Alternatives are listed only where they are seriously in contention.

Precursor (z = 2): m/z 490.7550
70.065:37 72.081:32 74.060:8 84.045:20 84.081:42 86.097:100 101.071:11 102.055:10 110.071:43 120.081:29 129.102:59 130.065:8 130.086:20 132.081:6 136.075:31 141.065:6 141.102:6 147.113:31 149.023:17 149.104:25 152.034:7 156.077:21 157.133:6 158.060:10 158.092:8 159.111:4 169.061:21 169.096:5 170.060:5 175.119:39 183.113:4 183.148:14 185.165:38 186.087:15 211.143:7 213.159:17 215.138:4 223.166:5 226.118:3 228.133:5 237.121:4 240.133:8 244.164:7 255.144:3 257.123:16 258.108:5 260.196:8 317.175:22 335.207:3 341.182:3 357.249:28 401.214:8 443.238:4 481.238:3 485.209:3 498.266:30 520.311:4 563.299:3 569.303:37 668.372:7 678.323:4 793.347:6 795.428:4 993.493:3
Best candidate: GQSTSYPIK
ID confidence: high
Could also be: none
Modified residues: none; Molecular formula: C43H69N11O15; Error: -2.1 ppm; Backbone bonds with an ion: 5 of 8; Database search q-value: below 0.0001; Measured neutral mass: 979.495 Da
What each peak is: imm. P = 70.065, imm. T = 74.060, imm. Q-NH3 = 84.045, imm. K-NH3 = 84.081, imm. L/I = 86.097, imm. Q = 101.071, y1-H2O = 129.102, y1-NH3 = 130.086, imm. Y = 136.075, y1 = 147.113, a2 = 158.092, b2-NH3 = 169.061, b2 = 186.087, y2 = 260.196, y3 = 357.249, y4 = 520.311, y7 = 795.428

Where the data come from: Sample source (organism): Schistosoma mansoni. Sample conditions: material: male posterior third (back end); time: adult, 45 days after mouse infection; sex: male. The proteins were cleaved with trypsin.